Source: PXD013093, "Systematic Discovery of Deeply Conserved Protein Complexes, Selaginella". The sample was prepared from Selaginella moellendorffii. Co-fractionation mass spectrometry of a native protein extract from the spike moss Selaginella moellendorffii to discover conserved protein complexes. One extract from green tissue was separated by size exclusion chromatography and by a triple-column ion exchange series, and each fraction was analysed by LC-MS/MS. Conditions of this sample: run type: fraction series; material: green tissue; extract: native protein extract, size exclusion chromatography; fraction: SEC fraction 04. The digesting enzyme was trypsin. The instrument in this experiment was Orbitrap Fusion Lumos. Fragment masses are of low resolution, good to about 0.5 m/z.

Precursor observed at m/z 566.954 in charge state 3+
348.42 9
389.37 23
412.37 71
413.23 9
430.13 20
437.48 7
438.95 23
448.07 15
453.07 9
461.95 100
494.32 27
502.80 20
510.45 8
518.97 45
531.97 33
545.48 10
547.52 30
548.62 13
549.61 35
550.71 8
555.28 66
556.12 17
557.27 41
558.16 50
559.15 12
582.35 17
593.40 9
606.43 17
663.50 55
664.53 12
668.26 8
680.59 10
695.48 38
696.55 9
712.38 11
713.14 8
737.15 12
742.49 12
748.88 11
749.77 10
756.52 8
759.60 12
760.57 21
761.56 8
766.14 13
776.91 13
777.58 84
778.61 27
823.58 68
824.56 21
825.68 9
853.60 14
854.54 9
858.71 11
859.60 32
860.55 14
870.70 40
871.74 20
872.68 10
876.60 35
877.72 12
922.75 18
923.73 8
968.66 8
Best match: AHLMEIQVNGGTTAEK
Reliability: 99%
Chemical formula: C71H119N21O25S; Share of listed intensity explained: 45%; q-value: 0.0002; Neutral mass: 1697.840 Da; Stretches of unproven order: A1-E5, T12-K16
Ion assignments: {"y5+": 549.61, "y6+": 606.43, "y7+": 663.50, "y8++": 389.37, "y9+": 876.60, "y9++": 438.95, "y10++": 502.80, "b5+": 582.35, "b6+": 695.48, "b6++": 348.42, "b7+": 823.58, "b7++": 412.37, "b8++": 461.95, "b9++": 518.97, "b10++": 547.52, "b8-H2O++": 453.07, "y5+ M+1": 550.71, "y7+ M+1": 664.53, "b6+ M+1": 696.55, "b7+ M+1": 824.56, "y9+ M+1": 877.72}